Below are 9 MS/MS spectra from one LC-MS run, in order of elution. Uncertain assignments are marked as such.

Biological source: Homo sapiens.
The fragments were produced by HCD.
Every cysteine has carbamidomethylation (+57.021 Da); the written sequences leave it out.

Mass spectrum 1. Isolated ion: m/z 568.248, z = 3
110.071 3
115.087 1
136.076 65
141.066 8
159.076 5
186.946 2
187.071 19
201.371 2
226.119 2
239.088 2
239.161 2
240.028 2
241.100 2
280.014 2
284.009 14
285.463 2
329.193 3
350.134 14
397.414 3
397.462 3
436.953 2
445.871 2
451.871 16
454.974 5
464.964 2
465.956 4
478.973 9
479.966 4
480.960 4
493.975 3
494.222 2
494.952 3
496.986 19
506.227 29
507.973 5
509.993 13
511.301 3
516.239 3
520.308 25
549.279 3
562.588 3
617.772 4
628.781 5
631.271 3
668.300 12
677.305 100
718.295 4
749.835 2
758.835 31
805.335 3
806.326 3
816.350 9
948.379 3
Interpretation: ADYPQSHVSSDTASHT
Confidence: confident, 99%
Molecular formula: C70H103N21O29
Intensity explained: 67%
Backbone bonds with an ion: 8 of 15
Protein match: Uncharacterized protein C19orf44 (C19orf44, Q9H6X5)
Location: 296-311
Species: Homo sapiens
What each peak is:
110.071: imm. H
136.076: imm. Y
159.076: a2
187.071: b2
226.119: internal-PQ
350.134: b3
451.871: y13^3+
506.227: y14^3+
516.239: y5
549.279: internal-PQSHV
628.781: y12^2+
631.271: y6
668.300: y13-H2O^2+
677.305: y13^2+
718.295: y7
749.835: y14-H2O^2+
758.835: y14^2+
805.335: y8
816.350: y15^2+

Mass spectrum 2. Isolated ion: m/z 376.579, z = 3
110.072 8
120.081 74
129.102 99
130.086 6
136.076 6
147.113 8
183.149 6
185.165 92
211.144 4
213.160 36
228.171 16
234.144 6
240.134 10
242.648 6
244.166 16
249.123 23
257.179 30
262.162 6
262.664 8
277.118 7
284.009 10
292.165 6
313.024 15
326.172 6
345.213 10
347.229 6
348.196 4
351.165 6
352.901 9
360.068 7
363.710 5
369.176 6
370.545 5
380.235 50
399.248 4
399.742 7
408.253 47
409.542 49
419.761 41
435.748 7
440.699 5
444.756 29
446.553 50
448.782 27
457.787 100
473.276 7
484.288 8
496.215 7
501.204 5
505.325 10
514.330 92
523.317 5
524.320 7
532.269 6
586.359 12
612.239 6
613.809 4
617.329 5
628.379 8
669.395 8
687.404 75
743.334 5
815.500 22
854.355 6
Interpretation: (+43.01)-GLVKTVRALK
Confidence: possible, 45%
Runners-up: LVVNLLQLSK isolated at M+1 (unlikely, 10%); none of these (possible, 45%)
What each peak is, assuming the first:
129.102: y1-H2O
130.086: y1-NH3
147.113: y1
262.664: b5-H2O^2+
399.248: b7^2+
524.320: b5-H2O

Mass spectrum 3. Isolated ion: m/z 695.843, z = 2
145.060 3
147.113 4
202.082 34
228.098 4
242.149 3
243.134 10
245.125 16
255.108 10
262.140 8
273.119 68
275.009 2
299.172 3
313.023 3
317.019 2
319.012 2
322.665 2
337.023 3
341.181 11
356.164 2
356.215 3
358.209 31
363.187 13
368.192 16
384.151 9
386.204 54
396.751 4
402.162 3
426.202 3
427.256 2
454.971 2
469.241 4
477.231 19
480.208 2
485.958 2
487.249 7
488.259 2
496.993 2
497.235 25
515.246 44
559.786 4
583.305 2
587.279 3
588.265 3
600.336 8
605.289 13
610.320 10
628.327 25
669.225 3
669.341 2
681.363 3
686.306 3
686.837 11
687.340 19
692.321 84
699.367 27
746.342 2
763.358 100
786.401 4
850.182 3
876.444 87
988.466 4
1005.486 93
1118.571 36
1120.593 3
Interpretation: SGGALELASQNTDK
Confidence: confident, 99%
Molecular formula: C56H95N17O24
Intensity explained: 90%
Backbone bonds with an ion: 12 of 13
Protein match: Uncharacterized protein C19orf44 (C19orf44, Q9H6X5)
Location: 136-149
Species: Homo sapiens
What each peak is:
145.060: b2
147.113: y1
202.082: b3
242.149: internal-GAL
243.134: internal-LE
245.125: a4
255.108: b4-H2O
262.140: y2
273.119: b4
299.172: internal-GGAL
358.209: a5
363.187: y3
368.192: b5-H2O
386.204: b5
427.256: internal-ALEL
477.231: y4
487.249: a6
497.235: b6-H2O
515.246: b6
559.786: y10^2+
587.279: y5-H2O
588.265: y5-NH3
600.336: a7
605.289: y5
610.320: b7-H2O
628.327: b7
681.363: b8-H2O
686.837: prec-H2O^2+
692.321: y6
699.367: b8
763.358: y7
786.401: b9
876.444: y8
988.466: y9-NH3
1005.486: y9
1118.571: y10

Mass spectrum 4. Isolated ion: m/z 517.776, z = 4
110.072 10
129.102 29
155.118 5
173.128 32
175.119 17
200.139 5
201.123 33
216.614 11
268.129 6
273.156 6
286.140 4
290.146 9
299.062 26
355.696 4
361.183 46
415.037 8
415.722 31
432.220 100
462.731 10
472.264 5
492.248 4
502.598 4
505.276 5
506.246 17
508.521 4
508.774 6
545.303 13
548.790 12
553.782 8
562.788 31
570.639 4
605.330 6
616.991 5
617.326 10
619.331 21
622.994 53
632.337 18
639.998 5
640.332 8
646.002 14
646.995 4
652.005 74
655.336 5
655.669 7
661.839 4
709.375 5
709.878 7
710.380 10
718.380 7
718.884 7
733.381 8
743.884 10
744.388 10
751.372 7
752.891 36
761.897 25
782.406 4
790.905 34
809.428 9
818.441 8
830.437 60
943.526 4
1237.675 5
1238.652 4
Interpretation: LSSAKPSQTSHLPTSLAADR isolated at M+1
Confidence: probable, 90%
Molecular formula: C87H147N27O31
Intensity explained: 76%
Backbone bonds with an ion: 12 of 19
Protein match: Uncharacterized protein C19orf44 (C19orf44, Q9H6X5)
Location: 268-287
Species: Homo sapiens
What each peak is:
110.072: imm. H
173.128: a2
175.119: y1
200.139: internal-AK
201.123: b2
216.614: y4^2+
268.129: internal-PTS-H2O
273.156: y5^2+
286.140: internal-PTS
290.146: y2
361.183: y3
415.722: y8^2+
432.220: y4
472.264: y9^2+
545.303: y5
553.782: b11-H2O^2+
562.788: b11^2+
619.331: b12^2+
622.994: y18^3+
632.337: y6
652.005: y19^3+
709.375: b14-H2O^2+
709.878: b14-H2O^2+ iso1
710.380: b14-H2O^2+ iso2
718.380: b14^2+
718.884: b14^2+ iso1
733.381: y7
752.891: b15-H2O^2+
761.897: b15^2+
782.406: b8-NH3
790.905: y15^2+
809.428: b16-H2O^2+
818.441: b16^2+
830.437: y8
943.526: y9

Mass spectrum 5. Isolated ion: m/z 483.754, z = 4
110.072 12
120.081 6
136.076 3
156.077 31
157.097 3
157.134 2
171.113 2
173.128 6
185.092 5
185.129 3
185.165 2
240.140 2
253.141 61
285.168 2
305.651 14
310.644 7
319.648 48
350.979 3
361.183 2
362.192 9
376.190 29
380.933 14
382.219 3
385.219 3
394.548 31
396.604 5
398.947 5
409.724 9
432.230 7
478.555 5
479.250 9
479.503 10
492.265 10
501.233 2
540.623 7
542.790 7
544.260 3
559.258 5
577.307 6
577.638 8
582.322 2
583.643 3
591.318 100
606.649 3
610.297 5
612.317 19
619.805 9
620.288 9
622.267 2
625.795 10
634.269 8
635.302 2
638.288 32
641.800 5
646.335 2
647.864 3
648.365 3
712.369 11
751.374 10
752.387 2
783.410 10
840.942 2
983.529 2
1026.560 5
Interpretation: PSQTSHLPTSLAADRTLH
Confidence: confident, 99%
Molecular formula: C82H134N26O28
Intensity explained: 64%
Backbone bonds with an ion: 12 of 17
Protein match: Uncharacterized protein C19orf44 (C19orf44, Q9H6X5)
Location: 273-290
Species: Homo sapiens
What each peak is:
110.072: imm. H
156.077: y1
157.097: a2
157.134: internal-LA-CO
185.092: b2
185.129: internal-LA
310.644: b6-H2O^2+
319.648: b6^2+
362.192: y10^3+
376.190: b7^2+
394.548: y11^3+
479.250: prec-H2O^4+
479.503: prec-H2O^4+ iso1
492.265: y9^2+
501.233: b5
540.623: y15^3+
542.790: y10^2+
591.318: y11^2+
610.297: a6
612.317: y17^3+
638.288: b6
646.335: b13^2+
647.864: y12^2+
648.365: y12^2+ iso1
712.369: y6
751.374: b7
783.410: y7
983.529: y9

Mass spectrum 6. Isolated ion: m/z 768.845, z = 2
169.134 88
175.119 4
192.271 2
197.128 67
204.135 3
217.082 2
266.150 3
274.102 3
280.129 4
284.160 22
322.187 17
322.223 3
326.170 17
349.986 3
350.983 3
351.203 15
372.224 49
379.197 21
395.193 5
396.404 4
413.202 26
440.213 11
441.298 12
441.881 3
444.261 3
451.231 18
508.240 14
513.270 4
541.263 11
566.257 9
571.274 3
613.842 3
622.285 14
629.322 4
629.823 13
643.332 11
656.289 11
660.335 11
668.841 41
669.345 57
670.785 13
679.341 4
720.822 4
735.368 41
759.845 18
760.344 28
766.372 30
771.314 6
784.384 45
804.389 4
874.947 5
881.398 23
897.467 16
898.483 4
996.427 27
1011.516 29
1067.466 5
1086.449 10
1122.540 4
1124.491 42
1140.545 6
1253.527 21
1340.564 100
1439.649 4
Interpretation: PVSEGADDSLDEFR
Confidence: confident, 99%
Molecular formula: C64H97N17O27
Intensity explained: 56%
Backbone bonds with an ion: 12 of 13
Protein match: Uncharacterized protein C19orf44 (C19orf44, Q9H6X5)
Location: 348-361
Species: Homo sapiens
What each peak is:
169.134: a2
175.119: y1
197.128: b2
217.082: internal-SE
266.150: b3-H2O
274.102: internal-SEG
284.160: b3
322.187: y2
395.193: b4-H2O
413.202: b4
451.231: y3
513.270: a6
541.263: b6
566.257: y4
656.289: b7
670.785: y12^2+
679.341: y5
759.845: prec-H2O^2+
760.344: prec-H2O^2+ iso1
766.372: y6
771.314: b8
881.398: y7
996.427: y8
1067.466: y9
1086.449: b11
1124.491: y10
1253.527: y11
1340.564: y12

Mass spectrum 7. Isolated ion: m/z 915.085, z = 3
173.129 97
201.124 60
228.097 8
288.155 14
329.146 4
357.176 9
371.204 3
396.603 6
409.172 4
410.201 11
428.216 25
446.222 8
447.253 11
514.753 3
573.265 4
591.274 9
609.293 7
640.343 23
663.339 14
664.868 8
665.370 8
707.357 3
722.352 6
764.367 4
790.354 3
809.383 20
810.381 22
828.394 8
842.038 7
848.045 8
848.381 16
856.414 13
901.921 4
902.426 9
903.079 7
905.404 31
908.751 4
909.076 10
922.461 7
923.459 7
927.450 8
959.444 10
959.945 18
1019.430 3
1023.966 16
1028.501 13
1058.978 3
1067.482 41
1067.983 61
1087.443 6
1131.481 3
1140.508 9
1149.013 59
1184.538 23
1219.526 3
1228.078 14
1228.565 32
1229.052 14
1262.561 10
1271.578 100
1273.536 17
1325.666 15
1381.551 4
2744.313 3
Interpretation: TVSSAYSEDFENSPSLTASEPTAHSK isolated at M+1
Confidence: probable, 90%
Molecular formula: C116H176N30O47
Intensity explained: 73%
Backbone bonds with an ion: 15 of 25
Protein match: Uncharacterized protein C19orf44 (C19orf44, Q9H6X5)
Location: 463-488
Species: Homo sapiens
What each peak is:
173.129: a2
201.124: b2
288.155: b3
357.176: b4-H2O
371.204: y3
409.172: internal-SSAY
428.216: b5-H2O
446.222: b5
514.753: y10^2+
591.274: b6-H2O
609.293: b6
640.343: y6
663.339: y13^2+
828.394: y16^2+
848.045: y24^3+
848.381: y24^3+ iso1
856.414: y8
901.921: y17^2+
902.426: y17^2+ iso1
908.751: prec-H2O^3+
909.076: prec-NH3^3+
927.450: y9
959.444: y18^2+
959.945: y18^2+ iso1
1023.966: y19^2+
1028.501: y10
1058.978: y20-NH3^2+
1067.482: y20^2+
1067.983: y20^2+ iso1
1140.508: y21-NH3^2+
1149.013: y21^2+
1184.538: y22^2+
1219.526: y23-NH3^2+
1262.561: y24-H2O^2+
1271.578: y24^2+
1325.666: y13

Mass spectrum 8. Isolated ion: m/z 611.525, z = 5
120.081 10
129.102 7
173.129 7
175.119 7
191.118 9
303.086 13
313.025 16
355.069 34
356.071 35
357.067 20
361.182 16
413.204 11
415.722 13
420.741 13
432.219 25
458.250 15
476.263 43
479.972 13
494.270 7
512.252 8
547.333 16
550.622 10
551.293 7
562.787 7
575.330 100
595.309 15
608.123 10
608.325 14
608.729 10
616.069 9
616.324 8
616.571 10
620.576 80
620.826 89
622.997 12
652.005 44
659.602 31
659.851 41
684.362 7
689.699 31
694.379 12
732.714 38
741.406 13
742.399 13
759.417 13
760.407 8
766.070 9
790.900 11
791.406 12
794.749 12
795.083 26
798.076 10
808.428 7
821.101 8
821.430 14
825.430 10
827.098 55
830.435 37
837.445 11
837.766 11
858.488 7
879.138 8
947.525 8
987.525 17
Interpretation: RAFTVPSVELSSAKPSQTSHLPTSLAADR
Confidence: probable, 90%
Molecular formula: C132H217N39O44
Intensity explained: 50%
Backbone bonds with an ion: 13 of 28
Protein match: Uncharacterized protein C19orf44 (C19orf44, Q9H6X5)
Location: 259-287
Species: Homo sapiens
What each peak is:
120.081: imm. F
175.119: y1
361.182: y3
413.204: internal-PSVE
415.722: y8^2+
420.741: b8-H2O^2+
432.219: y4
458.250: b4-H2O
476.263: b4
494.270: b9^2+
547.333: a5
575.330: b5
608.123: prec-NH3^5+
608.325: prec-NH3^5+ iso1
622.997: y18^3+
652.005: y19^3+
689.699: y20^3+
732.714: y21^3+
741.406: b7-H2O
759.417: b7
790.900: y15^2+
791.406: y15^2+ iso1
794.749: y23^3+
795.083: y23^3+ iso1
827.098: y24^3+
830.435: y8
858.488: b8
987.525: b9

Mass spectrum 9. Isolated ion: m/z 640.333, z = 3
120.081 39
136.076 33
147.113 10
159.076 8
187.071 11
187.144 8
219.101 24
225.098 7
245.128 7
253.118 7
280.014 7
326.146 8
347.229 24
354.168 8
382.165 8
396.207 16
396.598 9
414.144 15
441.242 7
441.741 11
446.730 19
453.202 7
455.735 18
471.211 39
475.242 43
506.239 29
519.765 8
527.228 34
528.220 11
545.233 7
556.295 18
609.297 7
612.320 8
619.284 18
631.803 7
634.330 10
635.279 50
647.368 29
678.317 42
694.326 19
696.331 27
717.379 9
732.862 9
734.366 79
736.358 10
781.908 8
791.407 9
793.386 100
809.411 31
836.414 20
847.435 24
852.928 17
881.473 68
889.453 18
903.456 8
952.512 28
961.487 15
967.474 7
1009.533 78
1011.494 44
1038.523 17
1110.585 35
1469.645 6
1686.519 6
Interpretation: SHTPSVSITGAFSNSVSLK
Confidence: confident, 99%
Molecular formula: C83H135N23O29
Intensity explained: 44%
Backbone bonds with an ion: 11 of 18
Protein match: Uncharacterized protein C19orf44 (C19orf44, Q9H6X5)
Location: 309-327
Species: Homo sapiens
What each peak is:
120.081: imm. F
147.113: y1
159.076: internal-TG
225.098: b2
326.146: b3
347.229: y3
396.207: b8-H2O^2+
441.242: y8^2+
446.730: b9-H2O^2+
455.735: b9^2+
475.242: b10-H2O^2+
519.765: b11^2+
609.297: b6
634.330: prec-H2O^3+
647.368: y6
678.317: b7-H2O
696.331: b7
717.379: y7-NH3
791.407: b8-H2O
809.411: b8
881.473: y8
952.512: y9
1009.533: y10
1038.523: b11
1110.585: y11